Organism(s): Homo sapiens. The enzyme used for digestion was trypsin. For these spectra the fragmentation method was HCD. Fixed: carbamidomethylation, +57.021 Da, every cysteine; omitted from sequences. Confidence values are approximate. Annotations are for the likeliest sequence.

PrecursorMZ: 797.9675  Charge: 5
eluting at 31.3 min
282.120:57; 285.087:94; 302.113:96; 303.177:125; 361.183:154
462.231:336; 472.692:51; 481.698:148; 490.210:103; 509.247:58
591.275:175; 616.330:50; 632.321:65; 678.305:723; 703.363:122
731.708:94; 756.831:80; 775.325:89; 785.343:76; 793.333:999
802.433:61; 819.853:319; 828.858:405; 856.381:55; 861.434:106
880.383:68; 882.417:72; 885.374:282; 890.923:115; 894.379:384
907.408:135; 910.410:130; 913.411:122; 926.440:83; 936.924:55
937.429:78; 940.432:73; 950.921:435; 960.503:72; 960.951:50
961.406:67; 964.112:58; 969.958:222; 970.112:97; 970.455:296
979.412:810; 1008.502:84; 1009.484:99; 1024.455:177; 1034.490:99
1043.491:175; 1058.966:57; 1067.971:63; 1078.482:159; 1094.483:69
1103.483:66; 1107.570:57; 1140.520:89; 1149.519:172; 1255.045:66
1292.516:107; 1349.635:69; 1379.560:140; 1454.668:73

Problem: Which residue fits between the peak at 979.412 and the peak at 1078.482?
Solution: It works out to 99.070, which fits valine (V) (residue mass 99.068).

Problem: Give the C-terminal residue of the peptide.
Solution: R, that is, arginine.

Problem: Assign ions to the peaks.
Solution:
361.183 → y3 +GER
462.231 → y4 +T
591.275 → y5 +E
678.305 → y6 +S
793.333 → y7 +D
979.412 → y8 +W
490.210 → y8²⁺
1078.482 → y9 +V
1149.519 → y10 +A
1349.635 → y12 +TV
890.923 → y16²⁺
926.440 → y17²⁺ +A
969.958 → y18²⁺ +S
1043.491 → y19²⁺ +F
282.120 → b3 +GHS
509.247 → b6 +GAV
882.417 → b9 +MEL
756.831 → b14²⁺
785.343 → b15²⁺ +G
828.858 → b16²⁺ +S
894.379 → b17²⁺ +M
950.921 → b18²⁺ +L
1024.455 → b19²⁺ +F
1067.971 → b20²⁺ +S
1103.483 → b21²⁺ +A
1255.045 → b24²⁺ +STD
913.411 → b26³⁺ +KT
1454.668 → b28²⁺ +VA
970.112 → b28³⁺
775.325 → y7-H2O
961.406 → y8-H2O
481.698 → y8-NH3²⁺
960.951 → y18-H2O²⁺
1034.490 → y19-H2O²⁺
819.853 → b16-H2O²⁺
885.374 → b17-H2O²⁺
1058.966 → b20-H2O²⁺
1094.483 → b21-H2O²⁺
302.113 → internal-WD
970.455 → b28³⁺+i

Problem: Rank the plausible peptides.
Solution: GHSGAVMELHYNTDGSMLFSASTDKTVAVWDSETGER (confidence 99%)